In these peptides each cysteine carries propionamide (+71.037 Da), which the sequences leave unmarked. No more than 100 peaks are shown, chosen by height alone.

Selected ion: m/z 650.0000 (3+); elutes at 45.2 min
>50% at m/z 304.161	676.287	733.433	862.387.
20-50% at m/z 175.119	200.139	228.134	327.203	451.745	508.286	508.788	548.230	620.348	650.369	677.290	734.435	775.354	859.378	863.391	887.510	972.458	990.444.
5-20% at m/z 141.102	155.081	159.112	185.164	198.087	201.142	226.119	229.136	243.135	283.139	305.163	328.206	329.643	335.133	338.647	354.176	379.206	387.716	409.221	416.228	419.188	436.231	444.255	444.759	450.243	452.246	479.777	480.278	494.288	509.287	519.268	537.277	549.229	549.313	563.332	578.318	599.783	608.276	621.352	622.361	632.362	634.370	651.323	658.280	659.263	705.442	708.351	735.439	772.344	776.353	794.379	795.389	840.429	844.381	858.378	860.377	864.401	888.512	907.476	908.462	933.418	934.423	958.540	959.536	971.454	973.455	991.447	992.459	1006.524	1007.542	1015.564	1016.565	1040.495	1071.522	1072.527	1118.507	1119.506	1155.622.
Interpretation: VAGAHLALPGAGASVQEDER, 99%
Formula: C82H134N26O29
Theoretical neutral mass: 1946.9810 Da
Share of listed intensity explained: 72%
Protein match: Glycerate kinase (GLYCTK, Q2KJF7)
Protein positions: 354-373
Order taken from the database: V1-G3, A4-H5
What each peak is: 733.433 b8, 676.287 y5, 862.387 y7, 304.161 y2, 200.139 a3, 775.354 y6, 228.134 b3, 620.348 b7, 734.435 b8 13C, 990.444 y9, 863.391 y7 13C, 548.230 y4, 508.286 b12++, 887.510 b10, 175.119 y1, 677.290 y5 13C, 508.788 b12++ 13C, 659.263 y5-NH3, 776.353 y6 13C, 991.447 y9 13C, 933.418 y8, 1015.564 b12, 479.777 b11++, 283.139 internal PGAG, 419.188 y3, 549.313 b6, 155.081 internal PG, 658.280 y5-H2O, 621.352 b7 13C, 705.442 a8, 608.276 y12++, 444.255 b10++, 888.512 b10 13C, 1118.507 y11, 958.540 b11, 735.439 b8 13C2, 229.136 b3 13C, 226.119 internal PGA, 1155.622 b14-H2O, 480.278 b11++ 13C, 1016.565 b12 13C, 201.142 a3 13C, 509.287 b12++ 13C2, 305.163 y2 13C, 959.536 b11 13C, 578.318 b14-H2O++, 338.647 y5++, 444.759 b10++ 13C, 436.231 b5, 354.176 internal PGAGA, 379.206 internal GAHL, 864.401 y7 13C2, 329.643 y5-H2O++, 992.459 y9 13C2, 934.423 y8 13C, 1119.506 y11 13C, 549.229 y4 13C, 844.381 y7-H2O

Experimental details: The sample was taken from Bos taurus. The enzyme used for digestion was trypsin. The instrument was Q Exactive HF.